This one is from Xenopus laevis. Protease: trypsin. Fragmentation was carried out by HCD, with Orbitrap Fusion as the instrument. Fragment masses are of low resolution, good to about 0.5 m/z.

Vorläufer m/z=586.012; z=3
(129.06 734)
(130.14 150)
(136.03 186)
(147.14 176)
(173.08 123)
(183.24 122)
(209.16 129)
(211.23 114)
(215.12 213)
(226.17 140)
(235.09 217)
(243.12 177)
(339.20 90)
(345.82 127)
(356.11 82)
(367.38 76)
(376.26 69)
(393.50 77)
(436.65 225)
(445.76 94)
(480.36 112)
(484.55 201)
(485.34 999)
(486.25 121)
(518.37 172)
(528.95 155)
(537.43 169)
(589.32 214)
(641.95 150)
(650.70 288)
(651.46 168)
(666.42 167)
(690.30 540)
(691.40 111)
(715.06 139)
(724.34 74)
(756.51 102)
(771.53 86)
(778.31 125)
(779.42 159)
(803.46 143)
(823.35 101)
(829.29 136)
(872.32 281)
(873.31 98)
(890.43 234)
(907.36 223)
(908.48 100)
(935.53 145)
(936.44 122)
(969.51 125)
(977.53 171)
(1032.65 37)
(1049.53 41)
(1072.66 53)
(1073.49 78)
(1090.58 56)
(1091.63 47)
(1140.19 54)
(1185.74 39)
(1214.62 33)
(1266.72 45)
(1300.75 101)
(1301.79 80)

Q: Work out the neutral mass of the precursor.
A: The value is 1755.014 Da, the product of (m/z − 1.00728) and 3.

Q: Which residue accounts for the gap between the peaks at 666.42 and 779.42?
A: The match is leucine or isoleucine (L/I): gap 113.00, residue mass 113.08.

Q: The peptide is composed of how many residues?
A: Peptide length = 16 residues.

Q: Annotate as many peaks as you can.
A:
mz,ion
147.14,y1
518.37,y4
589.32,y5
690.30,y6
345.82,y6^2+
803.46,y7
890.43,y8
445.76,y8^2+
977.53,y9
1090.58,y10
1300.75,y12
715.06,y13^2+
771.53,y14^2+
829.29,y15^2+
215.12,b2
666.42,b6
779.42,b7
129.06,y1-H2O
480.36,y9-H2O^2+
1072.66,y10-H2O
1073.49,y10-NH3
1185.74,y11-H2O
641.95,y12-H2O^2+
935.53,b9-H2O
1049.53,b10-NH3
691.40,y6 iso1
1091.63,y10 iso1
1301.79,y12 iso1

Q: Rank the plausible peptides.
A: VDLKPLLSSLTANKEK
Confidence in the match: almost certain, 99%

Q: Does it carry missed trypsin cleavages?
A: 1; cleavage was missed after K14.

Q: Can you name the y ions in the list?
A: y1, y4, y5, y6, y7, y8, y9, y10, y12, y13, y14 and y15.

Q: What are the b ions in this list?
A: b2, b6 and b7.